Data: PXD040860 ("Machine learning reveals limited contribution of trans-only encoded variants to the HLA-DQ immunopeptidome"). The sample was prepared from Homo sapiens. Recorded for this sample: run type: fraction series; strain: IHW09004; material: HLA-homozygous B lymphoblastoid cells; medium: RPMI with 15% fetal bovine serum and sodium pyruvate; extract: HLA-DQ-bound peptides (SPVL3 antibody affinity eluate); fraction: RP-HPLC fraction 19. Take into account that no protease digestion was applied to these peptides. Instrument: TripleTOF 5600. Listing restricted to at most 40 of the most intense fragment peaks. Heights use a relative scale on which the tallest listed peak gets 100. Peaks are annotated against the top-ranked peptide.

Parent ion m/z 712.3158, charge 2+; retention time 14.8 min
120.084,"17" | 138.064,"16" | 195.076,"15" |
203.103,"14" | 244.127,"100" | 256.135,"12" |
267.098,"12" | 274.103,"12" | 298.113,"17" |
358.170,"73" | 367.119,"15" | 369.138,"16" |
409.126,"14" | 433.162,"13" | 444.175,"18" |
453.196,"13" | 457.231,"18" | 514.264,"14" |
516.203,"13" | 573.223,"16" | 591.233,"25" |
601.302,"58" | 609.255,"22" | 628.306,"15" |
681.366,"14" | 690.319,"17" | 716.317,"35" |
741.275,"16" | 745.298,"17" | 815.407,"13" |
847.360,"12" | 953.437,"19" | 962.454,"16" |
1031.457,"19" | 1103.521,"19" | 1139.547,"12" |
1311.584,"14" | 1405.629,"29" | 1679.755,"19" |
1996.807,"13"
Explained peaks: y2 = 244.127; y4 = 358.170; y6 = 514.264; y7 = 601.302; y8 = 716.317; y10 = 962.454; b3 = 274.103; b6 = 609.255; b5-H2O = 444.175; b6-H2O = 591.233; b7-H2O = 690.319
Call: GSETSFVDSGVGGPQ [0.99]
Mods: none
Precursor mass error: -6.5 ppm
Intensity explained: 46%
Protein: Phosphatidylinositol-3,5-bisphosphate 3-phosphatase MTMR4 (MTMR4, Q9NYA4)
Protein positions: 653-667
Organism: Homo sapiens